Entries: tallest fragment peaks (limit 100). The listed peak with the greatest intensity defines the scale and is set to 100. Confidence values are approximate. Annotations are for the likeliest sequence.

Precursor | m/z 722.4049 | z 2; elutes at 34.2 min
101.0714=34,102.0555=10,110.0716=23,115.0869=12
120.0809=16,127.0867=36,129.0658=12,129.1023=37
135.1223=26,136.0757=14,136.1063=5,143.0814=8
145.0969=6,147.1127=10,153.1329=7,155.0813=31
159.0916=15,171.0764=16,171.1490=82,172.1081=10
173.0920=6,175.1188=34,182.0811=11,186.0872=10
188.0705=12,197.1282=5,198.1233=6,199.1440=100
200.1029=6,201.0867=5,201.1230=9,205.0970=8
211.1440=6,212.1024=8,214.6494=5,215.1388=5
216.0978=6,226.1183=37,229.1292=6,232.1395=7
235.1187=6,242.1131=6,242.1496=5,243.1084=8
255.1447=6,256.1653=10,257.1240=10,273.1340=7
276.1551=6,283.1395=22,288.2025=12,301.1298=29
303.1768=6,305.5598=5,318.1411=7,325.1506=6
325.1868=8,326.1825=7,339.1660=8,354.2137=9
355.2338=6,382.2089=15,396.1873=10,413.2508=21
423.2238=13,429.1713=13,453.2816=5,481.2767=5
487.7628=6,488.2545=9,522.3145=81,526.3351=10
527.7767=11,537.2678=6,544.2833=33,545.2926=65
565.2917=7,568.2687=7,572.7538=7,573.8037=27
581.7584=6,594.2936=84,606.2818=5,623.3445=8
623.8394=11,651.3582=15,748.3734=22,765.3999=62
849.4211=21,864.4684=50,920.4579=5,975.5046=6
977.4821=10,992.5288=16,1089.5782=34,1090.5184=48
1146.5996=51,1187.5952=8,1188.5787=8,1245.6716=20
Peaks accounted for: y1 +R at 175.1188 | y2 +I at 288.2025 | y4 +PH at 522.3145 | y5 +E at 651.3582 | y6 +N at 765.3999 | y7 +V at 864.4684 | y8 +Q at 992.5288 | y9 +P at 1089.5782 | y9++ at 545.2926 | y10 +G at 1146.5996 | y10++ at 573.8037 | y11 +V at 1245.6716 | y11++ at 623.3445 | b2 +VV at 199.1440 | b4 +VG at 355.2338 | y6-NH3 at 748.3734 | y8-NH3 at 975.5046 | y8-H2O++ at 487.7628 | y8-NH3++ at 488.2545 | y10-NH3++ at 565.2917 | a2 at 171.1490 | internal GP-CO at 127.0867 | internal GP at 155.0813 | internal PQ-CO at 198.1233 | internal PQ at 226.1183 | internal PH at 235.1187 | internal VVG at 256.1653 | internal GPQ at 283.1395 | internal PQV at 325.1868 | internal VGPQ at 382.2089 | internal PQVNE at 568.2687 | Imm-Q at 101.0714 | Imm-E at 102.0555 | Imm-H at 110.0716
Sequence: VVVGPQVNEPHIR, probability 99%
Modified residues: none
Calculated monoisotopic mass: 1442.7994 Da
Error: -2.9 ppm
Bonds covered: 10 of 12
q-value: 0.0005
Cleavage: one end was not made by the enzyme

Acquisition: In terms of species, the sample is from Mus musculus. Conditions of this sample: treatment: pulsed SILAC heavy lysine diet. The peptides result from digestion with trypsin. Ions fragmented via HCD.